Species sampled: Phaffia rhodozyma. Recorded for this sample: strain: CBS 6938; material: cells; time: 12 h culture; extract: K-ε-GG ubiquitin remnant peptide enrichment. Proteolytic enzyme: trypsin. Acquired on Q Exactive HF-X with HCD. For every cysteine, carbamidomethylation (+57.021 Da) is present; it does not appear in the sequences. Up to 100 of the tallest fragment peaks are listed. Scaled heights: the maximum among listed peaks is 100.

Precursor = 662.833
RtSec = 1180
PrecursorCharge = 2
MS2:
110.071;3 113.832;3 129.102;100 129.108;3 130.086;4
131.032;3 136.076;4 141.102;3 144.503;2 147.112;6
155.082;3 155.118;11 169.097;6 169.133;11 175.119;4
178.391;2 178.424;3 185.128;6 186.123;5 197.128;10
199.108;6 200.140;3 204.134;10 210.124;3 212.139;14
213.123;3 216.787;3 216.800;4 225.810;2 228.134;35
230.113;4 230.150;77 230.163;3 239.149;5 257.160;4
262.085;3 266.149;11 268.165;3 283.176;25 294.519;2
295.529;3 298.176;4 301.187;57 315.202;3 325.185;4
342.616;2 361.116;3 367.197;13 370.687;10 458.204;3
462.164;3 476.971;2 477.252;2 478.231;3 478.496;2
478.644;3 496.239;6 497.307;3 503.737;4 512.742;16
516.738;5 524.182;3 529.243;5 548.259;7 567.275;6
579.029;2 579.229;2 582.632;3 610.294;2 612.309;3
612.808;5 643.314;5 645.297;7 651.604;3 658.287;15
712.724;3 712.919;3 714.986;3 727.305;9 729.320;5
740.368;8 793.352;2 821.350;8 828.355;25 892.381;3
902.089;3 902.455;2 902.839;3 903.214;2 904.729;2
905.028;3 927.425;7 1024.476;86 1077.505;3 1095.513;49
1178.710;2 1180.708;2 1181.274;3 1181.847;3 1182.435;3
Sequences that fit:
- TKAPVTCAEYGK (secure)
Chemical formula: C57H93N15O19S
Calculated monoisotopic mass: 1323.6493 Da
Bonds covered: 11 of 11
Protein: Glycogen [starch] synthase (A0A0F7SSE9)
Protein positions: 35-46
Residues whose order the peaks leave open: none
Peak annotations: 129.102 y1-H2O | 130.086 y1-NH3 | 136.076 immonium Y | 141.102 int AP-CO | 147.112 y1 | 169.097 int AP | 169.133 int PV-CO | 186.123 y2-H2O | 197.128 int PV | 200.140 int KA | 204.134 y2 | 212.139 b2-H2O | 213.123 b2-NH3 | 230.150 b2 | 262.085 int TC | 268.165 int APV | 283.176 b3-H2O | 298.176 int PVT | 301.187 b3 | 361.116 int CAE | 367.197 y3 | 370.687 b7-H2O 2+ | 458.204 int PVTC | 462.164 int TCAE | 478.231 y4-H2O | 496.239 y4 | 497.307 b5 | 503.737 y9-H2O 2+ | 512.742 y9 2+ | 524.182 int CAEY | 529.243 int PVTCA | 548.259 y10 2+ | 567.275 y5 | 612.309 y11 2+ | 658.287 int PVTCAE | 727.305 y6 | 740.368 b7-H2O | 828.355 y7 | 927.425 y8 | 1024.476 y9 | 1077.505 y10-H2O | 1095.513 y10